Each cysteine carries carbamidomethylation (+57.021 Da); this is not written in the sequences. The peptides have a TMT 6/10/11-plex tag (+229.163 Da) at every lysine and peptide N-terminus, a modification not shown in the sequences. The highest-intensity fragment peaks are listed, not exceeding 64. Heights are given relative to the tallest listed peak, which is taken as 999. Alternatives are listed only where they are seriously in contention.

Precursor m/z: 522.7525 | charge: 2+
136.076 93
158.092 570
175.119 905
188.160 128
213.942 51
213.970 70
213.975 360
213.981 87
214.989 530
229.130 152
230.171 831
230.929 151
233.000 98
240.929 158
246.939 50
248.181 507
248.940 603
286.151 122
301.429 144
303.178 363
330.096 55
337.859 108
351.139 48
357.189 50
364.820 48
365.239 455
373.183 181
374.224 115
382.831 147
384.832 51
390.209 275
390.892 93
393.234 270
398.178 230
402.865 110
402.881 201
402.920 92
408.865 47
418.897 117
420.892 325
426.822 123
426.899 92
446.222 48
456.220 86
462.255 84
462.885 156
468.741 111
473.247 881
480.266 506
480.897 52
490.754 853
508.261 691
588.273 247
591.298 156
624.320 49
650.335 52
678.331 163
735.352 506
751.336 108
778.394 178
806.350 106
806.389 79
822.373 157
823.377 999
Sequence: YDM(+15.99)SGAR
How sure: almost certain, 99%
Next best: -
Mods: oxidation on M3
Molecular formula: C40[13C]4H70N11[15N]O15S
Calculated mass: 1043.4909 Da
Explained intensity: 54%
Backbone bonds with an ion: 5 of 6
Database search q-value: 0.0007
Source protein: Caspase-14 (Casp14, O89094)
Position in protein: 16-22
Taxon: Mus musculus
Neutral mass: 1043.490 Da
Assigned peaks: 136.076 (imm Y) | 158.092 (y1-17) | 175.119 (y1) | 229.130 (y2-17) | 230.171 (intact tag) | 286.151 (y3-17) | 303.178 (y3) | 365.239 (a1) | 373.183 (y4-17) | 390.209 (y4) | 393.234 (b1) | 473.247 (y5-64) | 480.266 (a2) | 490.754 (precursor-64^2) | 508.261 (b2) | 588.273 (y6-64) | 591.298 (b3-64) | 678.331 (b4-64) | 735.352 (b5-64) | 806.389 (b6-64)

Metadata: Sample source (organism): Mus musculus. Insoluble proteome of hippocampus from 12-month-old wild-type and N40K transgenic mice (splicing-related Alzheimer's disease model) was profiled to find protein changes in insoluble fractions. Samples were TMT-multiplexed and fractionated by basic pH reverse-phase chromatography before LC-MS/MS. The sample: run type: fraction series; material: hippocampus; time: 12 months of age; extract: RIPA-insoluble fraction (8 M urea, 2% SDS); tmt mix: wild type and N40K transgenic; fraction: 36. Proteins were proteolysed with trypsin. Precursors were fragmented using HCD; instrument: Q Exactive HF.